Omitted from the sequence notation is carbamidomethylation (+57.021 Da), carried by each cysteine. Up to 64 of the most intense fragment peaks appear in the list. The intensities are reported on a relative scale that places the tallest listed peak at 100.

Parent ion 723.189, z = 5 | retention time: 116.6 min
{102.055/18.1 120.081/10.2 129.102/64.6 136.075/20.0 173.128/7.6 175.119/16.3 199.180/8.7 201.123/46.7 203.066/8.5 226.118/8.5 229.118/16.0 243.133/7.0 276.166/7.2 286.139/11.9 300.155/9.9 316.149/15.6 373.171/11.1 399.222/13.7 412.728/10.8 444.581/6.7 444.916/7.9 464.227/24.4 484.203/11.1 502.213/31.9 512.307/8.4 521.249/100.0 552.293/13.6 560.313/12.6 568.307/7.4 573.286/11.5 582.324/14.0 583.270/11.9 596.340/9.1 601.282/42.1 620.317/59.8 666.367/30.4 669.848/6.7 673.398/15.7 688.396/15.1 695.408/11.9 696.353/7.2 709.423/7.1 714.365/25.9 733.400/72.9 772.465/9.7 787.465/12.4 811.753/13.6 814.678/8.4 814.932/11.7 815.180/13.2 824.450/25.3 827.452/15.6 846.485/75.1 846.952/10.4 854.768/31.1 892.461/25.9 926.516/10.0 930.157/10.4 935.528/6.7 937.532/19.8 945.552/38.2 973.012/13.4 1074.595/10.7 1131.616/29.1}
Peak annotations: 175.119 y1 | 560.313 y4 | 673.398 y5 | 772.465 y6 | 935.528 y7 | 568.307 y9^2+ | 666.367 y11^2+ | 444.581 y11^3+ | 811.753 y20^3+ | 854.768 y21^3+ | 892.461 y22^3+ | 930.157 y23^3+ | 229.118 b2 | 582.324 b5 | 695.408 b6 | 824.450 b7 | 412.728 b7^2+ | 937.532 b8 | 201.123 a2 | 300.155 VEA internal | 502.213 DEEK internal | 102.055 immonium E | 136.075 immonium Y | 444.916 y11^3+ isotope
Match: DIKPQLELIEDEEKLKETEPVEAYVIQKER (90%)
Elemental formula: C160H263N39O55 | Calculated mass: 3610.8982 Da | Matched intensity: 33% | Bond coverage: 14 of 29 | Source protein: Microtubule-associated protein 1B (MAP1B, P46821) | Location: 853-882

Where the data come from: The sample material stems from Homo sapiens. The digestion used trypsin. Fragmentation: HCD.